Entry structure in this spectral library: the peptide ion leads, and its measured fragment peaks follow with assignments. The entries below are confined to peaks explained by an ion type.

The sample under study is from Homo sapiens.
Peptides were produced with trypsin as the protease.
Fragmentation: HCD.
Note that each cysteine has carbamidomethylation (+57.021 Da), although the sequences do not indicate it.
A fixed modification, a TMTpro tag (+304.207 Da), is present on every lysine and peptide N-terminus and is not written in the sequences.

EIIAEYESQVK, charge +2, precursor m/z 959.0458
136.075[193] = Imm-Y
216.098[57] = internal-SQ
305.216[460] = whole tag
406.264[209] = a1
434.259[871] = b1
451.321[1000] = y1
519.346[173] = a2
547.342[774] = b2
550.390[334] = y2
632.433[83] = a3
660.425[566] = b3
678.450[125] = y3
731.464[333] = b4
765.478[366] = y4
832.507[70] = a5
860.506[563] = b5
894.525[94] = y5
950.034[62] = p-H2O++
1023.574[197] = b6
1057.589[178] = y6
1152.612[270] = b7
1168.612[51] = y7-H2O
1186.632[145] = y7
1221.642[64] = b8-H2O
1239.644[139] = b8
1257.666[203] = y8
1339.706[47] = a9
1349.691[80] = b9-H2O
1367.705[115] = b9
1370.744[61] = y9
1466.768[132] = b10
1483.827[73] = y10
Confidence: very strong

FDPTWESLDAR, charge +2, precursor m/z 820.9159
112.087[21] = Imm-R-NH3
120.081[11] = Imm-F
158.092[46] = y1-NH3
159.091[80] = Imm-W
175.119[149] = y1
199.107[11] = internal-PT
229.130[47] = y2-NH3
246.156[735] = y2
288.134[11] = internal-TW
305.215[49] = whole tag
316.129[16] = internal-WE
316.150[12] = internal-SLD
344.156[28] = y3-NH3
361.183[24] = y3
367.176[13] = internal-PTW-H2O
385.186[13] = internal-PTW
424.289[42] = a1
452.284[65] = b1
474.267[15] = y4
514.229[32] = internal-PTWE
544.271[10] = y5-NH3
561.298[115] = y5
567.310[323] = b2
601.261[19] = internal-PTWES
690.340[27] = y6
737.416[13] = a4
747.400[32] = b4-H2O
765.412[84] = b4
876.420[30] = y7
923.499[16] = a5
951.485[30] = b5
977.465[14] = y8
1056.508[69] = y9-H2O
1074.519[1000] = y9
1080.533[24] = b6
1149.557[13] = b7-H2O
1167.562[16] = b7
1172.522[16] = y10-NH3
1189.547[32] = y10
1395.674[30] = b9
Confidence: very strong

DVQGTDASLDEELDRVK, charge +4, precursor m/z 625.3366
141.066[156] = internal-GT-H2O
159.076[137] = internal-GT
173.128[108] = internal-SL-CO
187.071[45] = internal-DA
199.072[42] = internal-TD-H2O
201.123[62] = internal-SL
217.082[79] = internal-TD
245.077[43] = internal-DE
256.093[255] = internal-GTD-H2O
274.103[94] = internal-GTD
305.215[110] = whole tag
353.749[224] = y3++
420.243[1000] = b1
451.321[348] = y1
467.806[67] = y5++
491.317[124] = a2
519.311[919] = b2
532.326[115] = y6++
550.393[88] = y2
587.842[53] = y7-H2O++
596.846[290] = y7++
619.372[60] = a3
647.369[628] = b3
654.360[507] = y8++
687.366[66] = b4-NH3
704.390[271] = b4
710.902[262] = y9++
711.404[322] = y9++ isotope
754.418[411] = y10++
754.919[438] = y10++ isotope
780.930[40] = y11-H2O++
781.431[51] = y11-NH3++
789.936[249] = y11++
790.437[285] = y11++ isotope
804.497[39] = y4-NH3
847.449[152] = y12++
847.952[236] = y12++ isotope
917.476[60] = y14-H2O++
920.466[106] = b6
926.485[64] = y14++
926.985[112] = y14++ isotope
1060.525[59] = b8-H2O
Confidence: very strong

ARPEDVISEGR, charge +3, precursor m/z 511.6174
112.087[240] = Imm-R-NH3
158.092[335] = y1-NH3
175.119[399] = y1
199.108[71] = internal-PE-CO
215.114[229] = y2-NH3
217.082[79] = internal-SE
227.102[81] = internal-PE
232.140[1000] = y2
266.681[195] = b2++
306.694[44] = b3-NH3++
342.129[191] = internal-PED
344.154[40] = y3-NH3
361.183[63] = y3
371.218[35] = b4-NH3++
376.254[95] = b1
379.728[78] = b4++
431.189[113] = y4-NH3
437.242[648] = b5++
441.197[63] = internal-PEDV
448.214[349] = y4
486.777[183] = b6++
501.247[64] = y9++
515.327[347] = b2-NH3
543.319[228] = b7++
561.297[340] = y5
570.785[42] = y10-NH3++
577.829[113] = b8-H2O++
586.832[143] = b8++
642.351[59] = y6-H2O
651.352[160] = b9++
660.366[709] = y6
775.393[299] = y7
856.450[174] = b5-NH3
873.476[53] = b5
886.425[46] = y8-H2O
904.436[82] = y8
955.518[58] = b6-NH3
1001.488[749] = y9
1140.562[117] = y10-NH3
Confidence: very strong